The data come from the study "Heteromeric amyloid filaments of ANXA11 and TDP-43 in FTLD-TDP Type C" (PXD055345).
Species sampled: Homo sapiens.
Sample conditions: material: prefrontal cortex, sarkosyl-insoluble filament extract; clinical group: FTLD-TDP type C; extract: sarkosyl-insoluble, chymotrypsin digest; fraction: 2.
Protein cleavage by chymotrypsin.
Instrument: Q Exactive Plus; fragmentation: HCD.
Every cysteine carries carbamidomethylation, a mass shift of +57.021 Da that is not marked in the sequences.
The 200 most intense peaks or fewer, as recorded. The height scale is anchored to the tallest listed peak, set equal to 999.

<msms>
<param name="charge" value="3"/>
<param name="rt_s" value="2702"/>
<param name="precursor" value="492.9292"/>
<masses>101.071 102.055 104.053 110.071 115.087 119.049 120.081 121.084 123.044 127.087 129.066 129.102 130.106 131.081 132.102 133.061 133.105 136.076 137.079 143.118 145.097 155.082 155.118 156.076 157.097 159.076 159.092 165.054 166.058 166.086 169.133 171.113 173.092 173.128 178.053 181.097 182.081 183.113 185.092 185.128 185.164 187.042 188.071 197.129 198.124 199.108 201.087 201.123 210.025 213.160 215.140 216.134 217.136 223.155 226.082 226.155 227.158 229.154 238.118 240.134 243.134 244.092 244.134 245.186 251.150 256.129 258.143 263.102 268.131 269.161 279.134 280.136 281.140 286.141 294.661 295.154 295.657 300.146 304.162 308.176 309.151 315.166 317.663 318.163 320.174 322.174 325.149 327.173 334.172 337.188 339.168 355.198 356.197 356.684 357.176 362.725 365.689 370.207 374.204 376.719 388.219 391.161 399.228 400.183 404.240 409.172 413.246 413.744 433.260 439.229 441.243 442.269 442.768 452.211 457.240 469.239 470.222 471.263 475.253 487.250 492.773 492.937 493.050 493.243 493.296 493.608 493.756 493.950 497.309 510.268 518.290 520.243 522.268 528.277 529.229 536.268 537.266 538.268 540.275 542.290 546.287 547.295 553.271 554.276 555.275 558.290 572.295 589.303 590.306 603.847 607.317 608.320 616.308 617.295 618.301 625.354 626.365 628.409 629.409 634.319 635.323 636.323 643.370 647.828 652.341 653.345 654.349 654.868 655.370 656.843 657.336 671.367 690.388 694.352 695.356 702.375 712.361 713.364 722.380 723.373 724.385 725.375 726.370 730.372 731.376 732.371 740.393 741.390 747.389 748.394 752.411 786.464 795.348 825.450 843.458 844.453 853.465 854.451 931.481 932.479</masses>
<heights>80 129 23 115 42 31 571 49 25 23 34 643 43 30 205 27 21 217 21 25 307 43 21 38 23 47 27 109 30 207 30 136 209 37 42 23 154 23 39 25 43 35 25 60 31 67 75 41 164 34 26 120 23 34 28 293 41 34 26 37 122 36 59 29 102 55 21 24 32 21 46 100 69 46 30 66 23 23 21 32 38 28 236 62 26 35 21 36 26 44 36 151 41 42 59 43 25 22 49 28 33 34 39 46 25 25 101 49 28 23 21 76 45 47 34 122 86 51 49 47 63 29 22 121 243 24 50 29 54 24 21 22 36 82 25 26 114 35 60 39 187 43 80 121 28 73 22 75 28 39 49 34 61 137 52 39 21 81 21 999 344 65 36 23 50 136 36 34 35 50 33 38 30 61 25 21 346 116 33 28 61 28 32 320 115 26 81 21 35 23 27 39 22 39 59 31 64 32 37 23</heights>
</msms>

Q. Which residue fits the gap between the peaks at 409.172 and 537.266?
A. The gap equals 128.094 and corresponds to lysine (K), which has a residue mass of 128.095.

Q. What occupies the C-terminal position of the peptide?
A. Phenylalanine, F.

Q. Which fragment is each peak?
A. 166.09 y1 +F | 409.17 y3 +EN | 537.27 y4 +K | 634.32 y5 +P | 317.66 y5(2+) | 374.20 y6(2+) +I | 931.48 y8 +PS | 173.09 b2 +TA | 388.22 b4 +SK | 475.25 b5 +S | 546.29 b6 +A | 322.17 b7(2+) +P | 730.37 b8 +S | 365.69 b8(2+) | 843.46 b9 +I | 263.10 y2-17 | 391.16 y3-18 | 520.24 y4-17 | 616.31 y5-18 | 617.30 y5-17 | 309.15 y5-17(2+) | 155.08 b2-18 | 370.21 b4-18 | 457.24 b5-18 | 528.28 b6-18 | 712.36 b8-18 | 356.68 b8-18(2+) | 357.18 b8-17(2+) | 825.45 b9-18 | 145.10 a2 | 518.29 a6 | 702.38 a8 | 487.25 p-17(3+) | 131.08 AS-28 internal | 157.10 PS-28 internal | 159.08 AS internal | 173.13 SI-28 internal | 183.11 SI-18 internal | 185.09 PS internal | 198.12 SK-18 internal | 201.12 SI internal | 216.13 SK internal | 226.08 EN-18 internal | 226.16 PK internal | 238.12 SAP-18 internal | 240.13 KE-18 internal | 244.09 EN internal | 256.13 SAP internal | 258.14 KE internal | 337.19 PKE-18 internal | 355.20 PKE internal | 469.24 PKEN internal | 102.06 immonium E | 120.08 immonium F | 121.08 immonium F isotope | 217.14 SK internal isotope | 227.16 PK internal isotope | 318.16 y5(2+) isotope | 538.27 y4 isotope | 547.30 b6 isotope | 618.30 y5-17 isotope | 635.32 y5 isotope | 636.32 y5 2nd isotope | 713.36 b8-18 isotope | 731.38 b8 isotope | 932.48 y8 isotope

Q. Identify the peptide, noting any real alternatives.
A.
#1 TASKSAPSIPKENF, 0.99

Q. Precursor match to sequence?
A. Calc. m/z 492.9279, error +2.5 ppm.

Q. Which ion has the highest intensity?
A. m/z 634.319 is y5: the last 5 residues (PKENF), charge 1+.